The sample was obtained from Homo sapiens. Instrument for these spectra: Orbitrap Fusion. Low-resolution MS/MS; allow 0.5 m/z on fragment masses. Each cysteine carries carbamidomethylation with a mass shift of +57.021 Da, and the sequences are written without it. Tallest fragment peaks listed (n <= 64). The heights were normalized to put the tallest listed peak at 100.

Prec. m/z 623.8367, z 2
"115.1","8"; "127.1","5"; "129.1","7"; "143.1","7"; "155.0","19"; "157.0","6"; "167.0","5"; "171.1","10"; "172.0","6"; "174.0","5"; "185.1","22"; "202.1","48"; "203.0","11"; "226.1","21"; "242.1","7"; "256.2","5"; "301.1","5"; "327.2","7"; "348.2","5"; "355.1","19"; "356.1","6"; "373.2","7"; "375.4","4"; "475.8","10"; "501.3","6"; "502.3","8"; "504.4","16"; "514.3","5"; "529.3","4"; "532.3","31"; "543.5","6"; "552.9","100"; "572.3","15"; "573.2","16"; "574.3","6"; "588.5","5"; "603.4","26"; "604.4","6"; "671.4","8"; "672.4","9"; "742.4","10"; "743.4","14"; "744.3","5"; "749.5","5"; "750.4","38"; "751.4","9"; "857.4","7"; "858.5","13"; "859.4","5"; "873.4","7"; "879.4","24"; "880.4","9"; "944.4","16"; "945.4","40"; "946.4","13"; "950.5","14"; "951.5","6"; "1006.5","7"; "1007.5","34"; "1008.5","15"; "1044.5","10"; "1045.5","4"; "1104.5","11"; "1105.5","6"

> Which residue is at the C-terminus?
Arginine, i.e. R.

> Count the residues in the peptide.
12 residues in total.

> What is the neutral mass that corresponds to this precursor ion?
1245.659 Da, the result of (m/z minus 1.00728) times 2.

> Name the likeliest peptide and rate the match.
  AAPGAEFAPNK[+8.0142]R[+10.0083] (confidence 99%)

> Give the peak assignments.
115.1 a_2, 143.1 b_2, 167.0 y_1-H2O, 185.1 y_1, 475.8 y_8(2+), 504.4 y_9(2+), 514.3 y_4-H2O, 532.3 y_4, 552.9 y_10(2+), 588.5 y_11(2+), 603.4 y_5, 604.4 y_5 13C, 750.4 y_6, 751.4 y_6 13C, 879.4 y_7, 880.4 y_7 13C, 950.5 y_8, 951.5 y_8 13C, 1007.5 y_9, 1008.5 y_9 13C, 1044.5 b_11-H2O, 1104.5 y_10, 1105.5 y_10 13C

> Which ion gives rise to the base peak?
The peak at m/z 552.9 is y_10(2+): the last 10 residues (PGAEFAPNKR), charge 2+.